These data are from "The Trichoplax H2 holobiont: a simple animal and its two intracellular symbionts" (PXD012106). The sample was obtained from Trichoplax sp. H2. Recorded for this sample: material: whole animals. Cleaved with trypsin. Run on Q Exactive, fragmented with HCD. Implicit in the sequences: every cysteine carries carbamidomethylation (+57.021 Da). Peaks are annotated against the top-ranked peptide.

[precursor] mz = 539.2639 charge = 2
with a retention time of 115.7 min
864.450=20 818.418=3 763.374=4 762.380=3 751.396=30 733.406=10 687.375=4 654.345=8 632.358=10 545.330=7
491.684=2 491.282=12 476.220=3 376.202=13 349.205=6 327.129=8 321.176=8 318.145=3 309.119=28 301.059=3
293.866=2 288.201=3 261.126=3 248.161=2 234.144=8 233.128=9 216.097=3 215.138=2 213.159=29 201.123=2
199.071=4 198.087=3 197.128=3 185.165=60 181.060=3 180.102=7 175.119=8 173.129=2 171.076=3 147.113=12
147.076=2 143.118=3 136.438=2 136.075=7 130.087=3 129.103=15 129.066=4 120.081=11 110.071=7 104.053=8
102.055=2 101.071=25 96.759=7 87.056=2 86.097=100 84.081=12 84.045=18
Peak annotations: 147.113: y1+ +K; 234.144: y2+ +S; 321.176: y3+ +S; 491.282: y5+ +GL; 654.345: y6+ +Y; 751.396: y7+ +P; 376.202: y7++; 199.071: b2+ +(-17.03)-QS; 327.129: b3+ +Q; 129.103: y1-H2O+; 130.087: y1-NH3+; 181.060: b2-H2O+; 309.119: b3-H2O+; 84.045: a1+; 171.076: a2+; 173.129: internal LS-CO; 198.087: internal SQ-H2O; 201.123: internal LS; 216.097: internal SQ; 318.145: internal PYG; 84.081: imm(K-NH3); 86.097: imm(L/I); 101.071: imm(Q); 136.075: imm(Y)
Suggested sequence: (-17.03)-QSQPYGLSSK
Estimated confidence: secure
Alternatives: nothing close
Modified residues: cyclisation to pyroglutamate on the N-terminus
Theoretical neutral mass: 1076.5138 Da
Mass error: -0.5 ppm
Explained intensity: 57%
Cleavages seen: 7 of 9
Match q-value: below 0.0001
Protein match: Dyp-type peroxidase (TRIADDRAFT_20245, B3RLX2)
Neutral mass: 1076.513 Da
Residues whose order the peaks leave open: Q1-S2, G6-L7